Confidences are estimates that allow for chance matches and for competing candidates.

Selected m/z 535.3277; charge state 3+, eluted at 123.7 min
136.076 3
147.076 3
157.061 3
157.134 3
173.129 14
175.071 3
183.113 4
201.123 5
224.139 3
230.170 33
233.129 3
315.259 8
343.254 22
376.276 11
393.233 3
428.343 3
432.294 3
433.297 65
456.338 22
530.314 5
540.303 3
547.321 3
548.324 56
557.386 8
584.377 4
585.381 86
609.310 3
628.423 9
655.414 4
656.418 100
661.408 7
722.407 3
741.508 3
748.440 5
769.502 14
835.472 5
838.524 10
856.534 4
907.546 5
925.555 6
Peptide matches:
- [+229.1629]-LLEAISSLDGK[+229.1629]	high, 99%
Modifications: a TMT 6/10/11-plex tag on the N-terminus and a TMT 6/10/11-plex tag on K11 | Monoisotopic mass: 1602.9598 Da | Precursor mass error: +0.9 ppm | Matched intensity: 92% | From protein: U3 small nucleolar RNA-associated protein 14 homolog A (UTP14A, Q9BVJ6) | Position in protein: 46-56 | Protein's organism: Homo sapiens | Residues the ladder does not order: none
Matched peaks:
376.276,y_1
433.297,y_2
548.324,y_3
661.408,y_4
748.440,y_5
835.472,y_6
343.254,b_1
456.338,b_2
585.381,b_3
656.418,b_4
769.502,b_5
856.534,b_6
530.314,y_3-18
838.524,b_6-18
925.555,b_7-18
315.259,a_1
428.343,a_2
557.386,a_3
628.423,a_4
741.508,a_5
147.076,SS-28 internal
157.061,SS-18 internal
173.129,IS-28 internal
175.071,SS internal
183.113,IS-18 internal
201.123,IS internal
230.170,intact tag

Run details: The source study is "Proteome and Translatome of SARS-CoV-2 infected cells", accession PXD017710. Biological source: Homo sapiens. Conditions of this sample: run type: fraction series; material: cells; fraction: 6. Cleavage enzyme: trypsin. Run on Q Exactive HF, fragmented with HCD.